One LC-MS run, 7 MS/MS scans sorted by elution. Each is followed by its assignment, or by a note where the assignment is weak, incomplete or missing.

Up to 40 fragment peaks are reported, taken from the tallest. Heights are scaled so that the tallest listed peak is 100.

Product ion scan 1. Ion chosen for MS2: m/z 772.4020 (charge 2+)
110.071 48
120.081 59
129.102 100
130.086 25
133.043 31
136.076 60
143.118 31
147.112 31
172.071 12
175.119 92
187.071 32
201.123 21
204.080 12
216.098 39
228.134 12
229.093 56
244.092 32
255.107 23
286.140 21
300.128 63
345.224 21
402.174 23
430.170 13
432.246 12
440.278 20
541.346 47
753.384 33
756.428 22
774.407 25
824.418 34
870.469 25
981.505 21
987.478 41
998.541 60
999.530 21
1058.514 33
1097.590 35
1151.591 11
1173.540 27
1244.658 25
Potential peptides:
1. (+57.02)-GGGAFVQNSQPVAVR (moderate, 65%)
Matched peaks: immonium F 120.081 | b(2) 172.071 | y(1) 175.119 | b(3) 229.093 | b(4) 300.128 | y(3) 345.224 | y(5) 541.346 | y(7) 756.428 | y(8) 870.469 | y(9)-NH3 981.505 | y(9) 998.541 | y(10) 1097.590 | y(11) 1244.658

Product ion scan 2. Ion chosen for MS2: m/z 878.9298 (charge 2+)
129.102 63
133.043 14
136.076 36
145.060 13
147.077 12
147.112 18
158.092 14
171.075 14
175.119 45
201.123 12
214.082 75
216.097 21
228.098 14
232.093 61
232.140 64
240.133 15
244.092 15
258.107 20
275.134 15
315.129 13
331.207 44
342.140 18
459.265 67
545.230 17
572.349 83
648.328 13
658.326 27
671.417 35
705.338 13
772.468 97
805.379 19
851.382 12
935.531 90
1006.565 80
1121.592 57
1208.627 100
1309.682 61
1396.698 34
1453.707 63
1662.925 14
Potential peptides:
1. SSGAGSTSDAYTVIQVGR isolated at M+1 (high, 90%)
Formula: C72H118N22O29
Theoretical neutral mass: 1754.8435 Da
Matched peaks: immonium Y 136.076 | int(SG) 145.060 | a(2) 147.077 | y(1)-NH3 158.092 | y(1) 175.119 | int(TV) 201.123 | b(3)-H2O 214.082 | int(SGA) 216.097 | b(3) 232.093 | y(2) 232.140 | y(3) 331.207 | b(5)-H2O 342.140 | y(4) 459.265 | y(5) 572.349 | y(6) 671.417 | y(7) 772.468 | y(8) 935.531 | y(9) 1006.565 | y(10) 1121.592 | y(11) 1208.627 | y(12) 1309.682 | y(13) 1396.698 | y(14) 1453.707

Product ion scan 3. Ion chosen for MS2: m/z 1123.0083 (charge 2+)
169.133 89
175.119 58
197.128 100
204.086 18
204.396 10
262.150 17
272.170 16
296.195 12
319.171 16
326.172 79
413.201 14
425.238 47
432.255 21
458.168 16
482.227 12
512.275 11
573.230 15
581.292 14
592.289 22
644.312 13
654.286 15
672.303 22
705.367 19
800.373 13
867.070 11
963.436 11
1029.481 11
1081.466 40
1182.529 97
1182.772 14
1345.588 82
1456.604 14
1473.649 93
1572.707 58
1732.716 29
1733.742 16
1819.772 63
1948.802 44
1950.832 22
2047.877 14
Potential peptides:
1. VPVESC(+57.02)VQYTSC(+57.02)ELC(+57.02)LGSR isolated at M+1 (very high, 99%)
Formula: C92H150N26O33S3
Theoretical neutral mass: 2243.0021 Da
Matched peaks: a(2) 169.133 | y(1) 175.119 | b(2) 197.128 | y(2) 262.150 | b(3) 296.195 | y(3) 319.171 | int(PVE) 326.172 | int(PVES) 413.201 | b(4) 425.238 | y(4) 432.255 | b(5) 512.275 | int(PVESC(+57.02)) 573.230 | y(5) 592.289 | b(6)-H2O 654.286 | b(6) 672.303 | y(6) 705.367 | y(9) 1081.466 | y(10) 1182.529 | y(11) 1345.588 | y(12)-NH3 1456.604 | y(12) 1473.649 | y(13) 1572.707 | y(14) 1732.716 | y(15) 1819.772 | y(16) 1948.802 | y(17) 2047.877

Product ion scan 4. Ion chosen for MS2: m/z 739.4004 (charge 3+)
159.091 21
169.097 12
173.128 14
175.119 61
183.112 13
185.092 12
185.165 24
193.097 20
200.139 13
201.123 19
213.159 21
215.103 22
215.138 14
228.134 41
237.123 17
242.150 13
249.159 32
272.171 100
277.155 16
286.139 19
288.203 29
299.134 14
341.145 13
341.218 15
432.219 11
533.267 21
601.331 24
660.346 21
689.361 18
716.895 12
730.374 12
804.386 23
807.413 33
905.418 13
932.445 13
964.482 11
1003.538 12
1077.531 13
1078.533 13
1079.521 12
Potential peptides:
1. (+57.02)-LGLLDTQTSQVLTAVDKDNK (very low, 35%)
Matched peaks: a(2) 200.139 | b(2) 228.134 | b(3) 341.218 | y(9) 1003.538

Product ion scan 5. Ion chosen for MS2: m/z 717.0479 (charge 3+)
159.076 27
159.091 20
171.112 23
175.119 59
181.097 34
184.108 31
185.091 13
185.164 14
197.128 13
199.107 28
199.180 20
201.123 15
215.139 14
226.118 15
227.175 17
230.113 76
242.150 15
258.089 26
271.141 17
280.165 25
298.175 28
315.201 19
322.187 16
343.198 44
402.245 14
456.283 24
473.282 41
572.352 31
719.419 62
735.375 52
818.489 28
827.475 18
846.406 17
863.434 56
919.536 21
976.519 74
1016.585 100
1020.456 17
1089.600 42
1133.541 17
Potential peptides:
1. (+57.02)-IKAEYEGDGIPTVFVAVAGR (moderate, 75%)
Matched peaks: b(1) 171.112 | y(1) 175.119 | int(AVA) 242.150 | int(PTV-H2O) 280.165 | int(PTV) 298.175 | y(4) 402.245 | y(5) 473.282 | y(6) 572.352 | y(7) 719.419 | y(8) 818.489 | y(9) 919.536 | y(10) 1016.585 | b(9) 1020.456 | b(10) 1133.541

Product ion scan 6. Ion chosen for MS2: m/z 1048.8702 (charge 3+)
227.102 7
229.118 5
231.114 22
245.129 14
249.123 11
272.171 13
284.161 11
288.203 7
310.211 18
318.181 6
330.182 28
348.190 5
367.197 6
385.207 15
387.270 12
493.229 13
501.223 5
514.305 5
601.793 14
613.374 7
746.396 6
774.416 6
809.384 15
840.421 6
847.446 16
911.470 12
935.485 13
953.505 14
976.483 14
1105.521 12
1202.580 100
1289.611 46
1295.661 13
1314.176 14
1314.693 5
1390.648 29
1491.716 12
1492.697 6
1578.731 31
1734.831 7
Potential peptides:
1. FTVYTLDIPVLFGVSTTSPEETC(+57.02)AQVIR isolated at M+1 (very high, 99%)
Formula: C142H223N33O45S
Theoretical neutral mass: 3142.5897 Da
Matched peaks: int(PE) 227.102 | int(LD) 229.118 | b(2)-H2O 231.114 | b(2) 249.123 | y(2) 288.203 | int(IPV) 310.211 | int(LFG) 318.181 | b(3)-H2O 330.182 | b(3) 348.190 | y(3) 387.270 | int(YTLD) 493.229 | int(PVLFG) 514.305 | y(10)^2 601.793 | y(6) 746.396 | b(7) 840.421 | y(7) 847.446 | b(8)-H2O 935.485 | b(8) 953.505 | y(8) 976.483 | y(9) 1105.521 | y(10) 1202.580 | y(11) 1289.611 | y(12) 1390.648 | y(13) 1491.716 | y(14) 1578.731 | y(16) 1734.831

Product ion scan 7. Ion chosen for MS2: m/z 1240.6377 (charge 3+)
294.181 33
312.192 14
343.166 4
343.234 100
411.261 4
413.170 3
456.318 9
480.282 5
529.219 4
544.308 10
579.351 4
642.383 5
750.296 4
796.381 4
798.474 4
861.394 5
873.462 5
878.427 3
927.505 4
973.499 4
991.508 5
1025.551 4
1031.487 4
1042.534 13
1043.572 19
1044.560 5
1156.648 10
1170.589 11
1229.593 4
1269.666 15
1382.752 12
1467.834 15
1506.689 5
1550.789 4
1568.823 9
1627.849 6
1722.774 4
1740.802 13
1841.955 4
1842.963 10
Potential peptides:
1. YTLNDTGLLGDDVEYAPLTVSVIVQDEGVDAIPVK isolated at M+1 (high, 90%)
Formula: C166H264N38O58
Theoretical neutral mass: 3717.8877 Da
Matched peaks: int(PLT-H2O) 294.181 | int(PLT) 312.192 | y(3) 343.234 | int(PLTV) 411.261 | y(4) 456.318 | y(6) 642.383 | y(8) 798.474 | b(8)-NH3 861.394 | b(8) 878.427 | y(9) 927.505 | b(9)-H2O 973.499 | b(9) 991.508 | b(10)-NH3 1031.487 | y(10) 1042.534 | y(11) 1170.589 | y(12) 1269.666 | y(13) 1382.752 | b(14) 1506.689 | y(15) 1568.823 | b(16)-H2O 1722.774 | b(16) 1740.802

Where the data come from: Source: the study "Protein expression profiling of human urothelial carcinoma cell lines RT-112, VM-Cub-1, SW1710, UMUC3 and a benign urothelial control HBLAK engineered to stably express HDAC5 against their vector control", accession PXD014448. Derived from Homo sapiens. Sample details: strain: RT-112; material: cultured cells; genotype: HDAC5 overexpression (lentiviral); health: urothelial carcinoma; medium: DMEM GlutaMAX with 10% fetal calf serum. Peptides were generated by digestion with trypsin. MS instrument: Q Exactive | fragmentation: HCD.